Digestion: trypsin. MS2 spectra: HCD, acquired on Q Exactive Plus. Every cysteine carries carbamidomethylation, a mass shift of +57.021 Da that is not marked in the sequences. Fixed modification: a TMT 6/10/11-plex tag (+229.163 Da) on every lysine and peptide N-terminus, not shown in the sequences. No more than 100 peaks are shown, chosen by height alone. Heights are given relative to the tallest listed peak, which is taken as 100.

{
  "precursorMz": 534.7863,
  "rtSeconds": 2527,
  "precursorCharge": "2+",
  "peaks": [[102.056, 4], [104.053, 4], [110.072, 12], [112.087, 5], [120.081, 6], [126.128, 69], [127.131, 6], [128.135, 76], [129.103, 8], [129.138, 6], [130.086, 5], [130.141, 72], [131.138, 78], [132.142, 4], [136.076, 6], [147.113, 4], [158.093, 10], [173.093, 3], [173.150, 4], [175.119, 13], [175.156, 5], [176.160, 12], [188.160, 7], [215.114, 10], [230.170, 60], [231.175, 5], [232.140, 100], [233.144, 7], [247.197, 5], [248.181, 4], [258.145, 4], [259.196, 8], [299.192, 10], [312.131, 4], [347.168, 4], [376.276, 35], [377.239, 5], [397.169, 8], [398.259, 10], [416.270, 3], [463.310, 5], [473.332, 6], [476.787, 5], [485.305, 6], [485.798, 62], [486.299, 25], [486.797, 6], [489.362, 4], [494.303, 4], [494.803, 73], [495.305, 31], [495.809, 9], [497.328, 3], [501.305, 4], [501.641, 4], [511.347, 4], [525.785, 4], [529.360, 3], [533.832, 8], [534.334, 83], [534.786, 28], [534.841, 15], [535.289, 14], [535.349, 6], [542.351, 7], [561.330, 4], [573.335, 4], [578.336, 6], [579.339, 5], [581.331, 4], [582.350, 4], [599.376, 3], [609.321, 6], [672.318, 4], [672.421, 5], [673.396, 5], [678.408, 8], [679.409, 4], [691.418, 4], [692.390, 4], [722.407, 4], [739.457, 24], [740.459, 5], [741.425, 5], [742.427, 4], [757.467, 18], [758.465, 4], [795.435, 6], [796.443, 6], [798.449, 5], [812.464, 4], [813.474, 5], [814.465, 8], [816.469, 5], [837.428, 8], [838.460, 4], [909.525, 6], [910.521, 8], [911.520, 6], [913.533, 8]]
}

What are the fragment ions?
175.119 y1; 232.140 y2; 347.168 y3; 573.335 y5; 397.169 b1; 609.321 b3; 722.407 b4; 837.428 b5; 158.093 y1-NH3; 215.114 y2-NH3; 398.259 b2-H3PO4; 511.347 b3-H3PO4; 739.457 b5-H3PO4; 581.331 a3; 485.798 prec-H3PO4++; 525.785 prec-H2O++; 534.786 prec++; 112.087 imm R-NH3; 230.170 intact tag; 126.128 reporter ion; 127.131 reporter ion; 128.135 reporter ion; 129.138 reporter ion; 130.141 reporter ion; 131.138 reporter ion; 132.142 reporter ion iso1; 231.175 intact tag iso1; 233.144 y2 iso1; 486.299 prec-H3PO4++ iso1; 486.797 prec-H3PO4++ iso2; 535.289 prec++ iso1; 740.459 b5-H3PO4 iso1

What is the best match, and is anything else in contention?
S(+79.97)VILDGR [0.99]

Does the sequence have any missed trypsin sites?
No missed cleavages.

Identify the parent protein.
Rho GTPase-activating protein 31 (Arhgap31, A6X8Z5), residues 1413 to 1419.

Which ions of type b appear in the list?
b1, b3, b4 and b5.

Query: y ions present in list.
y1, y2, y3 and y5.